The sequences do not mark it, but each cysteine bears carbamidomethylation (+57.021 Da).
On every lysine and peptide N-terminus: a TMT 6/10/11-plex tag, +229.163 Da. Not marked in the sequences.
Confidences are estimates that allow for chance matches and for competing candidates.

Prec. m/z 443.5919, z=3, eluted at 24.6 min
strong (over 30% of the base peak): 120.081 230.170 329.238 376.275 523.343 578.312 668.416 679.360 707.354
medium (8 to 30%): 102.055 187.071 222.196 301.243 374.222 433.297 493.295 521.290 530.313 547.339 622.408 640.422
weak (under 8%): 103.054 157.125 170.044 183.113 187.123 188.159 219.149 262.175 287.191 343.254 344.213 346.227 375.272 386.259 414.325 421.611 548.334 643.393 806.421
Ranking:
1) GSFGEVFK - almost certain, 99%
Chemical formula: C57[13C]8H99N11[15N]2O16
Calculated mass: 1327.7542 Da
Explained intensity: 70%
Bond coverage: 7 of 7
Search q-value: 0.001
Neutral mass: 1327.754 Da
Assigned peaks: 376.275 = y(1) | 523.343 = y(2) | 262.175 = y(2)^2 | 622.408 = y(3) | 287.191 = b(1) | 374.222 = b(2) | 521.290 = b(3) | 578.312 = b(4) | 707.354 = b(5) | 806.421 = b(6) | 346.227 = a(2) | 493.295 = a(3) | 679.360 = a(5) | 187.071 = internal-GE | 102.055 = imm E | 120.081 = imm F | 230.170 = cleaved tag

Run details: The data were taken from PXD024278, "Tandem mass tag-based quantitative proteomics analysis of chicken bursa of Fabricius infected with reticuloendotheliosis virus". The biological source of the sample is Gallus gallus. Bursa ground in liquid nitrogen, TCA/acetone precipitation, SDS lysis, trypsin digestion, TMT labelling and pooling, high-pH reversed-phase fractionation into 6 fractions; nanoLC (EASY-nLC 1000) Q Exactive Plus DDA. Sample conditions: strain: specific-pathogen-free chicken; material: bursa of Fabricius; fraction: 5. Protein digestion was performed with trypsin. The measurements used Q Exactive Plus as the mass spectrometer and HCD for fragmentation.